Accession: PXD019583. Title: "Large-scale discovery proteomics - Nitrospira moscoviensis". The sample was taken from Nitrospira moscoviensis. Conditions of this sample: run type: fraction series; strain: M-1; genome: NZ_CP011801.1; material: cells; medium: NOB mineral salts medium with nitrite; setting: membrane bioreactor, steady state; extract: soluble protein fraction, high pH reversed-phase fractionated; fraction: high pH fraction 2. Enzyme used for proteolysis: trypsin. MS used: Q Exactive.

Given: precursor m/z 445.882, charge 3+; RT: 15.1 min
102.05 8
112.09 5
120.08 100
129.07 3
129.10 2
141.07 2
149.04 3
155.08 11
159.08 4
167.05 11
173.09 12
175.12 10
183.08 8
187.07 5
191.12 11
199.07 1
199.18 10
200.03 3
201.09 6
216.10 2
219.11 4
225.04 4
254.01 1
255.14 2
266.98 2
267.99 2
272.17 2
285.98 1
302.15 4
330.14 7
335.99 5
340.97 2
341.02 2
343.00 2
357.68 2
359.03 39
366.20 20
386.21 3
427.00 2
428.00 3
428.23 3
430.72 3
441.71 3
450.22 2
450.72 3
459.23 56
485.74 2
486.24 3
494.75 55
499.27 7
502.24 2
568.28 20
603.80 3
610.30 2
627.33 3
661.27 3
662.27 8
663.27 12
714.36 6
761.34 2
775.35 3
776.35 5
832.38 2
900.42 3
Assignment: EAFAGESQANRR
Est. probability: 99%
Competing matches: none in contention
PTMs: none; Chemical formula: C54H86N20O20; Calculated mass: 1334.6327 Da; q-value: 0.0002; Source protein: Rubrerythrin (rbr, A0A0K2GF07); Location: 16-27; Residues whose order the peaks leave open: S7-R11
Explained peaks: 175.12 (y_1) | 366.20 (y_6++) | 430.72 (y_7++) | 459.23 (y_8++) | 494.75 (y_9++) | 568.28 (y_10++) | 603.80 (y_11++) | 201.09 (b_2) | 428.23 (y_3-NH3) | 499.27 (y_4-NH3) | 627.33 (y_5-NH3) | 714.36 (y_6-NH3) | 357.68 (y_6-NH3++) | 900.42 (y_8-NH3) | 450.22 (y_8-H2O++) | 450.72 (y_8-NH3++) | 485.74 (y_9-H2O++) | 486.24 (y_9-NH3++) | 183.08 (b_2-H2O) | 330.14 (b_3-H2O) | 102.05 (a_1) | 173.09 (a_2) | 129.07 (internal-AG) | 159.08 (internal-GE-CO) | 187.07 (internal-GE) | 191.12 (internal-AF-CO) | 216.10 (internal-SQ) | 219.11 (internal-AF) | 112.09 (imm R-NH3) | 120.08 (imm F)